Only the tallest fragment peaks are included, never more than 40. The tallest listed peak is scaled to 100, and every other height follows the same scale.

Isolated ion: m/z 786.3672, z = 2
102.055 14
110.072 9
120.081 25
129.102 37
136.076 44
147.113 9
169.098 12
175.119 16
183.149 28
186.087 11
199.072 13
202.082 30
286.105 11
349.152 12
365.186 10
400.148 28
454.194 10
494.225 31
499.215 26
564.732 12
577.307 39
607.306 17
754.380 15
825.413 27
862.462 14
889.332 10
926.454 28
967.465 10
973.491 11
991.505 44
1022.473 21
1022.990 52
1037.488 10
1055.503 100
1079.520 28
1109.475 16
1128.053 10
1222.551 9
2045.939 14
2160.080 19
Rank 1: ESSNVETAFIEM(ox)AK (confident)
Modified residues: oxidation on M12
Elemental formula: C66H106N16O26S
Error: +0.9 ppm
Bonds covered: 8 of 13
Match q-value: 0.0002
Taxon: Trypanosoma brucei
Residues the ladder does not order: E1-V5, M12-A13
Annotated peaks:
102.055 14 a1
110.072 9 unassigned
120.081 25 immonium F
129.102 37 y1-H2O
136.076 44 unassigned
147.113 9 y1
169.098 12 unassigned
175.119 16 unassigned
183.149 28 unassigned
186.087 11 unassigned
199.072 13 b2-H2O
202.082 30 internal-SN
286.105 11 b3-H2O
349.152 12 unassigned
365.186 10 y3
400.148 28 b4-H2O
454.194 10 unassigned
494.225 31 y4
499.215 26 b5-H2O
564.732 12 unassigned
577.307 39 unassigned
607.306 17 y5
754.380 15 y6
825.413 27 y7
862.462 14 y8-CH4SO
889.332 10 unassigned
926.454 28 y8
967.465 10 unassigned
973.491 11 unassigned
991.505 44 y9-CH4SO
1022.473 21 unassigned
1022.990 52 unassigned
1037.488 10 y9-H2O
1055.503 100 y9
1079.520 28 unassigned
1109.475 16 unassigned
1128.053 10 unassigned
1222.551 9 unassigned
2045.939 14 unassigned
2160.080 19 unassigned

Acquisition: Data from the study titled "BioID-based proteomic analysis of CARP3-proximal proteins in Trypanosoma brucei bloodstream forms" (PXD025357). Sample origin: Trypanosoma brucei. Sample details: material: cells; time: bloodstream form. Protease: trypsin. Source instrument: Q Exactive. Note that fragments of known charge are reported as if singly charged.